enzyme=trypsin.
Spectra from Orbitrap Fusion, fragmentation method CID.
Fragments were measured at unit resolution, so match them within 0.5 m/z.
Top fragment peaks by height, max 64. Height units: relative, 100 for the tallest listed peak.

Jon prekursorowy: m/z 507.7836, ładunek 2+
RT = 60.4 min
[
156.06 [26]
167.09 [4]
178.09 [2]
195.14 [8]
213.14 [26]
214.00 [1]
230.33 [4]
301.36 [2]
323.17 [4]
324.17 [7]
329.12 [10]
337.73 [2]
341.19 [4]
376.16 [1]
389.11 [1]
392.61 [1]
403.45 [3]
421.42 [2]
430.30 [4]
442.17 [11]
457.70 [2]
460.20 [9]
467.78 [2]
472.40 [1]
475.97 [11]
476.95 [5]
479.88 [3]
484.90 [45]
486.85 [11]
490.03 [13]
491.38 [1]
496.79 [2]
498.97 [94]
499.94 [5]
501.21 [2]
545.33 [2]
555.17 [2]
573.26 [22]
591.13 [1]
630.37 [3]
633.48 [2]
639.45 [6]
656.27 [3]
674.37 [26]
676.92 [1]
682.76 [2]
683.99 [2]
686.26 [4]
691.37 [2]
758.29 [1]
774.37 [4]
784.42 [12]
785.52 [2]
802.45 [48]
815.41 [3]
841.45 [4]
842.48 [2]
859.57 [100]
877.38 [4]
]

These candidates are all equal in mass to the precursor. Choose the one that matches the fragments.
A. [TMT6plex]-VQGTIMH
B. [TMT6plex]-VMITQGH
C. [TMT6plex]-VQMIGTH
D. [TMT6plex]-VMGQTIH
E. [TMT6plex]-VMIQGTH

B, namely [TMT6plex]-VMITQGH. Matched b and y ions stand at 6 for A, 12 for B, 7 for C, 6 for D and 9 for E.

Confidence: 99%
Assignments:
y1: 156.06
y2: 213.14
y3: 341.19
y4: 442.17
y5: 555.17
y6: 686.26
b1: 329.12
b2: 460.20
b3: 573.26
b4: 674.37
b5: 802.45
b6: 859.57
y2-H2O: 195.14
y3-H2O: 323.17
y3-NH3: 324.17
b5-H2O: 784.42
b6-H2O: 841.45
a1: 301.36
a3: 545.33
p-H2O(2+): 498.97